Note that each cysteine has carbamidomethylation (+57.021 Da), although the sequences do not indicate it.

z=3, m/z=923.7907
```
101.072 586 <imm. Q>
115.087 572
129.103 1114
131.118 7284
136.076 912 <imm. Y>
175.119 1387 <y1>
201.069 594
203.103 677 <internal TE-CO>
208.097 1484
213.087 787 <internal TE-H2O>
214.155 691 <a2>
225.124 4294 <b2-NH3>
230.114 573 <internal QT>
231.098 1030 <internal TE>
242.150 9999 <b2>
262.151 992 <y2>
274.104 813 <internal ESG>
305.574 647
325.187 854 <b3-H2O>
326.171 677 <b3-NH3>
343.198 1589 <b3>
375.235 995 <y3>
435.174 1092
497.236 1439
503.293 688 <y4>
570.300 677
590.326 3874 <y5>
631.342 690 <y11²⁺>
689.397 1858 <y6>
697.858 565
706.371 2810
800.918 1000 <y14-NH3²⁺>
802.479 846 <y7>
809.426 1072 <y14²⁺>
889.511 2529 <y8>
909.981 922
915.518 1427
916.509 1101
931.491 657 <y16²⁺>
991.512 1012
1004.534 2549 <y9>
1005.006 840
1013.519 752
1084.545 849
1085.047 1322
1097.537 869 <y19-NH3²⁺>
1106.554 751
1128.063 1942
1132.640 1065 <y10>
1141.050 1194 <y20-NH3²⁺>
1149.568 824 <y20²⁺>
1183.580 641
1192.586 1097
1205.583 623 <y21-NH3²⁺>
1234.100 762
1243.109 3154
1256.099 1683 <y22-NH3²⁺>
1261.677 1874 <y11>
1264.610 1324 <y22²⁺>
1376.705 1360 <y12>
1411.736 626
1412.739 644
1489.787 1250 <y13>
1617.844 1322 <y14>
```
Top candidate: LQTESGEYSR(+0.98)QLDEKDSLVSQLSR
Reliability: 90%
Modified residues: citrullination on R10
Formula: C115H189N33O46
Theoretical neutral mass: 2768.3464 Da
Precursor error: +1.4 ppm
Share of listed intensity explained: 61%
Bonds covered: 18 of 23
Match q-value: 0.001
Source protein: Myosin-1 (Myh1, Q5SX40)
Stretches of unproven order: L1-Q2, S5-Y8, S9-R10

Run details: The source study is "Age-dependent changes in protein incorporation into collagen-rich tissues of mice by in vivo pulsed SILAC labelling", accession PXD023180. The sample derives from Mus musculus. Experimental condition: treatment: pulsed SILAC heavy lysine diet. The peptides come from proteins digested with trypsin. The peptide ions were fragmented by HCD.